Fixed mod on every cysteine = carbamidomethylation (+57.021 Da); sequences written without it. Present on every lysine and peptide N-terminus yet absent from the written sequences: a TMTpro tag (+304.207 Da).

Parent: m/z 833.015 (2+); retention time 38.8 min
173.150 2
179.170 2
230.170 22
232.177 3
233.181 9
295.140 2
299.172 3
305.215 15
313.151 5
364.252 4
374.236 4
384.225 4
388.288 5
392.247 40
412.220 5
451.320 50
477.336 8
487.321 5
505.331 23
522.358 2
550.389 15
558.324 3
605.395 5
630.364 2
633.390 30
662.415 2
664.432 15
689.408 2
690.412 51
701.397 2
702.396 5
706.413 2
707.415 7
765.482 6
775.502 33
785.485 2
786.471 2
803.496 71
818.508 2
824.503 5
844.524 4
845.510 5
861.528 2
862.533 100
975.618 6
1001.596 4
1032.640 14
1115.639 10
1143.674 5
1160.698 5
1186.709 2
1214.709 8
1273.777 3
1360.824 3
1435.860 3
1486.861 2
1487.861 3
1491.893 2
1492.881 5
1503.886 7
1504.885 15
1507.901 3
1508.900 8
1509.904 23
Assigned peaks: 451.320 y1+ +K, 550.389 y2+ +V, 664.432 y3+ +N, 765.482 y4+ +T, 862.533 y5+ +P, 975.618 y6+ +L, 1032.640 y7+ +G, 1160.698 y8+ +Q, 1273.777 y9+ +I, 392.247 b1+ +S, 505.331 b2+ +I, 633.390 b3+ +Q, 690.412 b4+ +G, 803.496 b5+ +L, 1001.596 b7+ +PT, 1115.639 b8+ +N, 1214.709 b9+ +V, 844.524 y5-H2O+, 845.510 y5-NH3+, 1143.674 y8-NH3+, 487.321 b2-H2O+, 785.485 b5-H2O+, 786.471 b5-NH3+, 364.252 a1+, 477.336 a2+, 605.395 a3+, 662.415 a4+, 775.502 a5+, 1186.709 a9+, 824.503 precursor-NH3++, 295.140 internal-PTN-H2O, 299.172 internal-IQG, 313.151 internal-PTN, 412.220 internal-PTNV, 305.215 whole tag
Assignment: SIQGLPTNVK, 0.99
Modifications: only the fixed ones
Intensity explained: 78%
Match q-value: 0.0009
Neutral mass: 1664.015 Da

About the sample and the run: The sample analysed here came from Homo sapiens. Proteins were proteolysed with trypsin. Measured on Q Exactive HF (HCD).